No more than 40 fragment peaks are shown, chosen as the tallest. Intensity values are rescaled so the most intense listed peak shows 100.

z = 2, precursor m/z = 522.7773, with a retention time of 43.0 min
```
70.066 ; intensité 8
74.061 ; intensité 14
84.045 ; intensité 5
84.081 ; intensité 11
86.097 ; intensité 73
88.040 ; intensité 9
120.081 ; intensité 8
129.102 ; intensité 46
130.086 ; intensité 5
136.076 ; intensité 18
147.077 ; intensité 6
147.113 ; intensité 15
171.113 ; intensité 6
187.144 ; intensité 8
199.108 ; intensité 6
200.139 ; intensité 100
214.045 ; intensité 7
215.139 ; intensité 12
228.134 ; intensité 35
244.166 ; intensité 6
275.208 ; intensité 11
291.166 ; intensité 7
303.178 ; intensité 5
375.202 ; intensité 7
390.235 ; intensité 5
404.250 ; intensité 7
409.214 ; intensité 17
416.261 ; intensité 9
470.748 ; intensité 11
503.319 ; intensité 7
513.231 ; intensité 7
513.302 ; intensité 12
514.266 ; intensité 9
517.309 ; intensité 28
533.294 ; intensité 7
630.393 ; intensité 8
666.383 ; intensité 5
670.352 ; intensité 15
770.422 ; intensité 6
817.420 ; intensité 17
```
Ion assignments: 147.11 -> y1 +K; 291.17 -> y3 +GS; 404.25 -> y4 +I; 533.29 -> y5 +E; 670.35 -> y6 +H; 817.42 -> y7 +F; 409.21 -> y7^2; 228.13 -> b2 +NI; 375.20 -> b3 +F; 129.10 -> y1-H2O; 130.09 -> y1-NH3; 200.14 -> a2; 514.27 -> p-NH3^2; 171.11 -> int IG; 84.05 -> immonium E-H2O; 84.08 -> immonium K-NH3; 86.10 -> immonium L/I; 120.08 -> immonium F
Proposed sequence: NIFHEIGSK
Confidence: confident
Other candidates: n/a
Elemental formula: C47H73N13O14 | Matched intensity: 65% | Backbone bonds with an ion: 6 of 8 | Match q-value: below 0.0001 | Protein: Fatty acid synthase subunit alpha, fungi type (CNAG_02100, J9VSX5) | Organism: Cryptococcus neoformans | Precursor neutral mass: 1043.540 Da | Order not shown by the fragments: N1-I2, G7-S8

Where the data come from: Sample: Cryptococcus neoformans VNI. The sample: strain: clinical isolate 2807 (VNI); material: cytoplasmic protein extract of yeast cells; medium: minimal medium. The enzyme used for digestion was trypsin. MS instrument: Q Exactive HF.